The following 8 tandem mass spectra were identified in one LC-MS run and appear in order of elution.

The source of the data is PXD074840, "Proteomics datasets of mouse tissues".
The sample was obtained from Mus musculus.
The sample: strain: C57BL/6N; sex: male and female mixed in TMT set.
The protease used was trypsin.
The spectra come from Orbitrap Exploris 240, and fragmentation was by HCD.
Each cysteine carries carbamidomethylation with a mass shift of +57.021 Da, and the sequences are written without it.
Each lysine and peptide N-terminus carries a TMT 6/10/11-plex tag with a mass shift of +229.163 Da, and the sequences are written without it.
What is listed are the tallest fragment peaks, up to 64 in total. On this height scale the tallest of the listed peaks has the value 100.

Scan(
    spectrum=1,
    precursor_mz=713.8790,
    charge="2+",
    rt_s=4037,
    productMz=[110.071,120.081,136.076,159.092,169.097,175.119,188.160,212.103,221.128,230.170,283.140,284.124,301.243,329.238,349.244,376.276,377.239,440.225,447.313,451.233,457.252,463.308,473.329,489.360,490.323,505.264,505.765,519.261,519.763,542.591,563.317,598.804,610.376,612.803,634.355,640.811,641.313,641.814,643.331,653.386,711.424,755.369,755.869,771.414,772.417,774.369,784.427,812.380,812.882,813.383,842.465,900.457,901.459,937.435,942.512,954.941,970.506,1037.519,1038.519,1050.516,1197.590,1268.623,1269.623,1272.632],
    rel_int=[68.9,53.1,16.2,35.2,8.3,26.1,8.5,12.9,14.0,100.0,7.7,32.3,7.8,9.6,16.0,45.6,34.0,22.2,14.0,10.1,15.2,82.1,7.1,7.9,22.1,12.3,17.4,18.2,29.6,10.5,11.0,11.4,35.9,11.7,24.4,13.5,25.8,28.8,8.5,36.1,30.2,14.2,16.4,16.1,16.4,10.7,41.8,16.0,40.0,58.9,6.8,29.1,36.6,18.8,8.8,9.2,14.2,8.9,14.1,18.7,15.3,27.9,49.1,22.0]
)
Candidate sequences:
  FLYMWPNAR - near certain, 99%
Molecular formula: C66[13C]4H100N15[15N]O14S
Precursor error: +0.3 ppm
Cleavages seen: 6 of 8
Fragment matches: 120.081 (imm. F) | 136.076 (imm. Y) | 159.092 (imm. W) | 175.119 (y1) | 230.170 (whole tag) | 283.140 (int(PNA)) | 349.244 (a1) | 377.239 (b1) | 440.225 (y4-NH3) | 457.252 (y4) | 490.323 (b2) | 643.331 (y5) | 653.386 (b3) | 774.369 (y6) | 784.427 (b4) | 937.435 (y7) | 942.512 (a5) | 970.506 (b5) | 1050.516 (y8)
Likely also present: FWAHEHWGLDDPADVMTFSK (4+), giving 376.276 (y1) | 463.308 (y2) | 563.317 (b2) | 610.376 (y3) | 634.355 (b3) | 711.424 (y4) | 771.414 (b4) | 842.465 (y5) | 900.457 (b5) | 1037.519 (b6)

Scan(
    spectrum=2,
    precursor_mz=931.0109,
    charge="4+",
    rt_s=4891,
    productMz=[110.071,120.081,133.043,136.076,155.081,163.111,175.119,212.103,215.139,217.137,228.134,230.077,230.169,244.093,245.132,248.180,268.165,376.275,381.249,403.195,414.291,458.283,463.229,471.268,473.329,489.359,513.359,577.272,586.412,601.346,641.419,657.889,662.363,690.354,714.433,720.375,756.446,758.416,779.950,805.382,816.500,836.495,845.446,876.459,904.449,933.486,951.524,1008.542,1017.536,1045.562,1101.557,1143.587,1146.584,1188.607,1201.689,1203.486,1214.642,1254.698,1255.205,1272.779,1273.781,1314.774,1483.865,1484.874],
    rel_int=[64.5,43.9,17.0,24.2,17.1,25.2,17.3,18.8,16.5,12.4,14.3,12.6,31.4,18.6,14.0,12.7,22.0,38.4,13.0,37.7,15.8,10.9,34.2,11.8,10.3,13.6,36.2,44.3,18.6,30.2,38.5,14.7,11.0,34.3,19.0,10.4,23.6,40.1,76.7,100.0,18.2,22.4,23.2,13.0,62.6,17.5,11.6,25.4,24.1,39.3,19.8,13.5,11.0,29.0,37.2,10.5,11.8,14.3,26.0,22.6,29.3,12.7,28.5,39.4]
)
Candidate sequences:
  AIVQDQGCLPGLILFMDHPNPPVVHSALLALR - very likely, 90%
Molecular formula: C166[13C]4H275N44[15N]O44S2
Precursor error: -1.8 ppm
Cleavages seen: 9 of 31
Fragment matches: 110.071 (imm. H) | 120.081 (imm. F) | 133.043 (imm. C(cam)) | 175.119 (y1) | 230.169 (whole tag) | 414.291 (b2) | 513.359 (b3) | 641.419 (b4) | 756.446 (b5) | 1101.557 (b8) | 1214.642 (b9) | 1272.779 (y12) | 1273.781 (y12 isotope) | 1483.865 (y14) | 1484.874 (y14 isotope)

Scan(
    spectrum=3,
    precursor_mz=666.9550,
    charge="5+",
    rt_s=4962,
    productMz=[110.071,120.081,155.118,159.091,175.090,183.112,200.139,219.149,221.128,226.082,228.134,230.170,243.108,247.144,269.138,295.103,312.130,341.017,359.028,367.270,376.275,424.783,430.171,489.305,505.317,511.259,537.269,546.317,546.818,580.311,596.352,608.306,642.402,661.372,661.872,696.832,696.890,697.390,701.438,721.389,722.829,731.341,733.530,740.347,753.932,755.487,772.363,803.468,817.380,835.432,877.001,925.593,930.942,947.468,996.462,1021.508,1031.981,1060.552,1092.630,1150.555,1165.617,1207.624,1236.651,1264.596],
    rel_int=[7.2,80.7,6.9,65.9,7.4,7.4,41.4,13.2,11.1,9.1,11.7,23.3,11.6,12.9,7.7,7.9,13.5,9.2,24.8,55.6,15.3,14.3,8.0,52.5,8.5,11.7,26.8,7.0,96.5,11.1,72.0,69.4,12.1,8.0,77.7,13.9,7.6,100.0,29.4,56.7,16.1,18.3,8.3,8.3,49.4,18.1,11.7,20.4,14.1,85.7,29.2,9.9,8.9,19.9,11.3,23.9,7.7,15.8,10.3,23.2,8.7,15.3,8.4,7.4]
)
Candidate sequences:
  FCALNWENQSVFVLAMVDEDKK - near certain, 99%
Molecular formula: C142[13C]12H239N32[15N]3O42S2
Precursor error: -0.3 ppm
Cleavages seen: 18 of 21
Fragment matches: 120.081 (imm. F) | 159.091 (imm. W) | 200.139 (int(LN-CO)) | 219.149 (int(VF-CO)) | 228.134 (int(LN)) | 230.170 (whole tag) | 243.108 (int(NQ)) | 247.144 (int(VF)) | 367.270 (y2^2) | 376.275 (y1) | 424.783 (y3^2) | 430.171 (int(NWE)) | 489.305 (y4^2) | 537.269 (b2) | 546.818 (y5^2) | 580.311 (a3) | 596.352 (y6^2) | 608.306 (b3) | 661.872 (y7^2) | 697.390 (y8^2) | 721.389 (b4) | 733.530 (y2) | 753.932 (y9^2) | 803.468 (y10^2) | 835.432 (b5) | 877.001 (y11^2) | 1021.508 (b6) | 1092.630 (y5) | 1150.555 (b7) | 1264.596 (b8)
Likely also present: DLAILLGM[Oxidation]LDPVEK (3+), giving 505.317 (y2) | 642.402 (b4) | 701.438 (y4) | 755.487 (b5) | 925.593 (b7)

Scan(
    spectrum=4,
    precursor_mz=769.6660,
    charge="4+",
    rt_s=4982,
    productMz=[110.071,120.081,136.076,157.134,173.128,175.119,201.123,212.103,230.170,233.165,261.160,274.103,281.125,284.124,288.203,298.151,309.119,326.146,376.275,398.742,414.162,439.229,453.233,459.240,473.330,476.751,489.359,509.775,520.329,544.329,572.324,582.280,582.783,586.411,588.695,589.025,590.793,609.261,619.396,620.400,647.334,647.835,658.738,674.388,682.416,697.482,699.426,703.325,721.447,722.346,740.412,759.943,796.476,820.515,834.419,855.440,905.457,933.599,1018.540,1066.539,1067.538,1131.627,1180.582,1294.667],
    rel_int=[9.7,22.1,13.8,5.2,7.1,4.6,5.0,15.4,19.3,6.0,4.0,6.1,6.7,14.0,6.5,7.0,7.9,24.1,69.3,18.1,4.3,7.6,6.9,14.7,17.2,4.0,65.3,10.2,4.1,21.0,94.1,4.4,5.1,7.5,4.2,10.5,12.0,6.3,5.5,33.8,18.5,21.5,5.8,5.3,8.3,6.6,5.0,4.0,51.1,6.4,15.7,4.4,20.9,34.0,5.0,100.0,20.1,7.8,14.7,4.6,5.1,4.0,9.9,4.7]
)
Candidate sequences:
  DGGIPADPNNIFLSTGASDAIVTMLK - very likely, 90%
Molecular formula: C130[13C]8H225N31[15N]2O43S
Precursor error: -0.5 ppm
Cleavages seen: 12 of 25
Fragment matches: 120.081 (imm. F) | 173.128 (int(LS-CO)) | 201.123 (int(LS)) | 212.103 (int(PN)) | 230.170 (whole tag) | 233.165 (int(IF-CO)) | 261.160 (int(IF)) | 274.103 (int(ASD)) | 284.124 (int(PAD)) | 326.146 (int(PNN)) | 376.275 (y1) | 439.229 (int(PNNI)) | 459.240 (b3) | 489.359 (y2) | 544.329 (a4) | 572.324 (b4) | 609.261 (int(PADPNN)) | 620.400 (y3) | 721.447 (y4) | 740.412 (b6) | 820.515 (y5) | 855.440 (b7) | 933.599 (y6) | 1066.539 (b9) | 1067.538 (b9 isotope) | 1180.582 (b10)

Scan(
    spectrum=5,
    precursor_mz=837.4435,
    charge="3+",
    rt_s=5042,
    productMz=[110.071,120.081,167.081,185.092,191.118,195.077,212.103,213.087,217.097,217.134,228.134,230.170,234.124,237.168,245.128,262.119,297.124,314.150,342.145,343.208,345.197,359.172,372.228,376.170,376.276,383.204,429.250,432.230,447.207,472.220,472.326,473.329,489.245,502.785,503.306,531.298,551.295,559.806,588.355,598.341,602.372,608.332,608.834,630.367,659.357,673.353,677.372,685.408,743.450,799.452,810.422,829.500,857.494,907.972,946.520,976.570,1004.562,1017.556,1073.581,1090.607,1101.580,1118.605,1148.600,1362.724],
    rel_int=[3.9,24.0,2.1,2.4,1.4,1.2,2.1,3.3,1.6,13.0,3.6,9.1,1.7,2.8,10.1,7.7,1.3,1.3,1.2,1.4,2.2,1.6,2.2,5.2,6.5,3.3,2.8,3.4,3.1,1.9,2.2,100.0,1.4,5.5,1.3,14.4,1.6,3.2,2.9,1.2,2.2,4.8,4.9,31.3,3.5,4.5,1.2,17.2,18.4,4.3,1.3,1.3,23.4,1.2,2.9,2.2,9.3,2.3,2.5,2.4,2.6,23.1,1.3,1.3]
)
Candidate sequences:
  DSVVLNFNPFMAFNPDPK - near certain, 99%
Molecular formula: C111[13C]8H178N24[15N]2O31S
Precursor error: +0.2 ppm
Cleavages seen: 16 of 17
Fragment matches: 120.081 (imm. F) | 185.092 (int(PD-CO)) | 212.103 (int(NP)) | 213.087 (int(PD)) | 217.134 (int(PF-CO)) | 228.134 (int(LN)) | 230.170 (whole tag) | 234.124 (int(NF-CO)) | 237.168 (y2^2) | 245.128 (int(PF)) | 262.119 (int(NF)) | 343.208 (y4^2) | 345.197 (b1) | 359.172 (int(FNP)) | 376.170 (int(PFM)) | 376.276 (y1) | 432.230 (b2) | 447.207 (int(PFMA)) | 473.329 (y2) | 489.245 (int(LNFN)) | 503.306 (a3) | 531.298 (b3) | 588.355 (y3) | 602.372 (a4) | 630.367 (b4) | 685.408 (y4) | 743.450 (b5) | 799.452 (y5) | 829.500 (a6) | 857.494 (b6) | 946.520 (y6) | 976.570 (a7) | 1004.562 (b7) | 1017.556 (y7) | 1090.607 (a8) | 1101.580 (b8-NH3) | 1118.605 (b8) | 1148.600 (y8) | 1362.724 (b10)

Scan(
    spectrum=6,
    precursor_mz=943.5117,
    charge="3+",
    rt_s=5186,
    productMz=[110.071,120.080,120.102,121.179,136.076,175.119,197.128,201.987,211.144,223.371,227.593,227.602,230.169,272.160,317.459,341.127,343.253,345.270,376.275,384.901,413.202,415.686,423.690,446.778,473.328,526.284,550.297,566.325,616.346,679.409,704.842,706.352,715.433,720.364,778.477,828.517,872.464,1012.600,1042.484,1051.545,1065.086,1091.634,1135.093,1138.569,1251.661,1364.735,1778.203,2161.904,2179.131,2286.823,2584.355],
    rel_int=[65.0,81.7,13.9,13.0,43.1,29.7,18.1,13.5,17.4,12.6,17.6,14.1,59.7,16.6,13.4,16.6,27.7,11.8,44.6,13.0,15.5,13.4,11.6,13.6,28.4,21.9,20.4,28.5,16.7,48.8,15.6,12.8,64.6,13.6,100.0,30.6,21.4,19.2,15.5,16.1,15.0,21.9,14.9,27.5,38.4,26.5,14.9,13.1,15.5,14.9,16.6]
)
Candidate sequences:
  AQHIVPCTISQLLSATLTDEVFR - very likely, 90%
Molecular formula: C122[13C]4H207N32[15N]O38S
Precursor error: +1.0 ppm
Cleavages seen: 9 of 22
Fragment matches: 110.071 (imm. H) | 120.080 (imm. F) | 175.119 (y1) | 197.128 (int(VP)) | 230.169 (whole tag) | 272.160 (int(LSA)) | 550.297 (y4) | 566.325 (b3) | 616.346 (b9-H2O^2) | 679.409 (b4) | 778.477 (b5) | 1051.545 (y9) | 1138.569 (y10) | 1251.661 (y11) | 1364.735 (y12)

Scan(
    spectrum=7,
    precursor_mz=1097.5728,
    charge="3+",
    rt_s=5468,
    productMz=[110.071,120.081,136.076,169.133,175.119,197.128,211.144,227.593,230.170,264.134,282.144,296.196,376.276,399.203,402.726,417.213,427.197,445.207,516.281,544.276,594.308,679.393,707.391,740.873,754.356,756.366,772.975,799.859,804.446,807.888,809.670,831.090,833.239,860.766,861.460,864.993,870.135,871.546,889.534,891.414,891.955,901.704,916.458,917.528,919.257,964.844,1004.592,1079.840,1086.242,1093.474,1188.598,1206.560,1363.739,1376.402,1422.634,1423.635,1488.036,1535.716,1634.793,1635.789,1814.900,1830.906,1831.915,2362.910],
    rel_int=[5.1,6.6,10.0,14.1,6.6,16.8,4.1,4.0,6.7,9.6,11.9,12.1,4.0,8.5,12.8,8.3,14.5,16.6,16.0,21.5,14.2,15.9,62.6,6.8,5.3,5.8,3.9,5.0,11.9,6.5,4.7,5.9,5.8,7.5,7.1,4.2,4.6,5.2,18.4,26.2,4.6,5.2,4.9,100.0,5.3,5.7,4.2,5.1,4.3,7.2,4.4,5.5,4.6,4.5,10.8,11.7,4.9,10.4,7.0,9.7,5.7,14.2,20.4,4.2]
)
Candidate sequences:
  YSGGLPLPPSYVPVVLSELSDHMTFAER - very likely, 90%
Molecular formula: C148[13C]4H233N34[15N]O44S
Precursor error: +2.1 ppm
Cleavages seen: 13 of 27
Fragment matches: 110.071 (imm. H) | 120.081 (imm. F) | 136.076 (imm. Y) | 169.133 (int(VP-CO)) | 175.119 (y1) | 197.128 (int(VP)) | 211.144 (int(LP)) | 230.170 (whole tag) | 264.134 (int(PPS-H2O)) | 282.144 (int(PPS)) | 296.196 (int(VPV)) | 445.207 (int(PPSY)) | 544.276 (int(PPSYV)) | 594.308 (b4) | 679.393 (a5) | 707.391 (b5) | 754.356 (y6) | 804.446 (b6) | 889.534 (a7) | 891.414 (y7) | 917.528 (b7) | 1093.474 (y9) | 1206.560 (y10) | 1422.634 (y12) | 1423.635 (y12 isotope) | 1535.716 (y13) | 1634.793 (y14) | 1635.789 (y14 isotope) | 1830.906 (y16) | 1831.915 (y16 isotope)

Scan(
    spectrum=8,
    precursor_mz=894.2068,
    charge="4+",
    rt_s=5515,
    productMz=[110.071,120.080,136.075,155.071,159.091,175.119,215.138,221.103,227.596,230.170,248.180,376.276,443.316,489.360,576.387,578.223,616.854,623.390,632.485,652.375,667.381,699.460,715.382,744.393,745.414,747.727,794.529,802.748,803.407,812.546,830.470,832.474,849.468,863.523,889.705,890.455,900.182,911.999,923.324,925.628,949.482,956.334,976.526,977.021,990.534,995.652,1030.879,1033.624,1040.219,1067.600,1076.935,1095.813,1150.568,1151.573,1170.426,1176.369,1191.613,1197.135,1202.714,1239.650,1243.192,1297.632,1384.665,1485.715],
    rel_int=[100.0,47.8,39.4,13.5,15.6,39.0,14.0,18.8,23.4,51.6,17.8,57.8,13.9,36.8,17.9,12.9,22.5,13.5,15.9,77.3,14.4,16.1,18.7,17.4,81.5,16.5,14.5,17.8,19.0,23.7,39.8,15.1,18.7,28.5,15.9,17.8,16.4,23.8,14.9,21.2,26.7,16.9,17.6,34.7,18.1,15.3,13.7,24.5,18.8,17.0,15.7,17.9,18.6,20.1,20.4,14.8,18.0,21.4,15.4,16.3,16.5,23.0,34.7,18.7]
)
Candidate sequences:
  SLKVECGAWIGYEHTSFCGQQFILER - very likely, 90%
Molecular formula: C155[13C]8H247N39[15N]2O45S2
Precursor error: +0.9 ppm
Cleavages seen: 12 of 25
Fragment matches: 110.071 (imm. H) | 120.080 (imm. F) | 136.075 (imm. Y) | 159.091 (imm. W) | 175.119 (y1) | 230.170 (whole tag) | 616.854 (b7^2) | 652.375 (b8^2) | 699.460 (int(LKVE)) | 745.414 (b9^2) | 830.470 (b11^2) | 889.705 (precursor-H2O^4) | 911.999 (b12^2) | 976.526 (b13^2) | 977.021 (b13^2 isotope) | 990.534 (y8) | 1150.568 (y9) | 1151.573 (y9 isotope) | 1297.632 (y10) | 1384.665 (y11) | 1485.715 (y12)